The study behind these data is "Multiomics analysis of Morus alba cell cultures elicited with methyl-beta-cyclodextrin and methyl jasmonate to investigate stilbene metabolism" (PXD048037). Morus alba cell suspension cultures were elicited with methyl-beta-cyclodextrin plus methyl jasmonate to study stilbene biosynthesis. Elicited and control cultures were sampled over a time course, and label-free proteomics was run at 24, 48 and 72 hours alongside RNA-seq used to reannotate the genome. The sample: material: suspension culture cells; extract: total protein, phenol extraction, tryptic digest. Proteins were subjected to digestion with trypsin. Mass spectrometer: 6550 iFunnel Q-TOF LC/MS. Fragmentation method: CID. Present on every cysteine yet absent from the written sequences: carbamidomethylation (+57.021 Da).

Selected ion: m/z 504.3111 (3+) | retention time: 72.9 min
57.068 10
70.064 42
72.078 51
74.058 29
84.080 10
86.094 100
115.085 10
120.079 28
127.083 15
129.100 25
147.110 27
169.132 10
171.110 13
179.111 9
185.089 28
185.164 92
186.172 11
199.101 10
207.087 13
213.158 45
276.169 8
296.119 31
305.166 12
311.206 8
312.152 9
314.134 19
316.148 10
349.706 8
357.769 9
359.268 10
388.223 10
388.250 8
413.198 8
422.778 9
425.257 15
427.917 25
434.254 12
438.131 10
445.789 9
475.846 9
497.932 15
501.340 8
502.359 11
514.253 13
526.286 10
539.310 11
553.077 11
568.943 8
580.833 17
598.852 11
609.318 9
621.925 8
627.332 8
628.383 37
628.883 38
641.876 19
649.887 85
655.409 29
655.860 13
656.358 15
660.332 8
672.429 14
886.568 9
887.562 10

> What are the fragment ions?
388.250 [y3 +LQK], 501.340 [y4 +L], 672.429 [y5 +K(+43.01)], 886.568 [y7 +TI], 649.887 [y11^2+], 213.158 [b2 +IV], 526.286 [b5 +PSE], 129.100 [y1-H2O], 655.409 [y5-NH3], 185.164 [a2], 314.134 [internal PSE], 316.148 [internal SEV], 413.198 [internal VPSE], 627.332 [internal PSEVTI], 70.064 [Imm-P], 72.078 [Imm-V], 74.058 [Imm-T], 84.080 [Imm-K-NH3], 86.094 [Imm-L/I]

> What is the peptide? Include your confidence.
1. IVPSEVTIK(+43.01)LLQK	85%